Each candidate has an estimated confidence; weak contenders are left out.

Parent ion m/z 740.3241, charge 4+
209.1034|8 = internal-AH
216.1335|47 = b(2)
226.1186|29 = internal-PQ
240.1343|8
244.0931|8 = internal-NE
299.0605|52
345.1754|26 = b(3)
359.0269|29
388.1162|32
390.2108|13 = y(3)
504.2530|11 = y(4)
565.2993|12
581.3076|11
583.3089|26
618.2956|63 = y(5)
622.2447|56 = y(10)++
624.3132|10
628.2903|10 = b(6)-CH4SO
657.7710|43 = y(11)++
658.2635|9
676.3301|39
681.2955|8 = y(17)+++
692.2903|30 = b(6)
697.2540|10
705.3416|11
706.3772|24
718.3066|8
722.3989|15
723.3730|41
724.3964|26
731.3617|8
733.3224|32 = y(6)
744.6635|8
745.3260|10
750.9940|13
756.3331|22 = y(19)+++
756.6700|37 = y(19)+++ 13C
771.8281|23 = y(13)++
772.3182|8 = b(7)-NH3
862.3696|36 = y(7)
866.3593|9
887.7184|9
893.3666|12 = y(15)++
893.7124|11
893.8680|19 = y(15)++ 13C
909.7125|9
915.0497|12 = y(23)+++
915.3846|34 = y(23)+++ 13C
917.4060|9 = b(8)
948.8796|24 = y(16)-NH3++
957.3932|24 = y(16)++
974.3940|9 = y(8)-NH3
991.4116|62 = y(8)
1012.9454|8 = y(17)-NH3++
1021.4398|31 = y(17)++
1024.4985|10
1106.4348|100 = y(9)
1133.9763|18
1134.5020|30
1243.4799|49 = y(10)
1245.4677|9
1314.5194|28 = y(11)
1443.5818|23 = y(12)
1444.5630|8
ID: SKEEM(+15.99)APQKQNEVEAHDEEDNNSQR [confident, 99%]
Modified residues: oxidation on M5; Calculated monoisotopic mass: 2957.2693 Da; Mass error: -0.7 ppm; Explained intensity: 65%; Backbone bonds with an ion: 17 of 24; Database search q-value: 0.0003; From protein: MAP-homologous protein 1 (MHP1, P43638); Organism: Saccharomyces cerevisiae; Observed mass: 2957.267 Da

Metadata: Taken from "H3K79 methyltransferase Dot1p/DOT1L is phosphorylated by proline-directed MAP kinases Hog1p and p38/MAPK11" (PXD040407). The sample analysed here came from Saccharomyces cerevisiae. Peptides analysed by nano-LC-MS/MS with HCD on an Orbitrap (Q Exactive). Sample conditions: material: purified Dot1p protein (gel band). The digesting enzyme was trypsin. Source instrument: Q Exactive HF.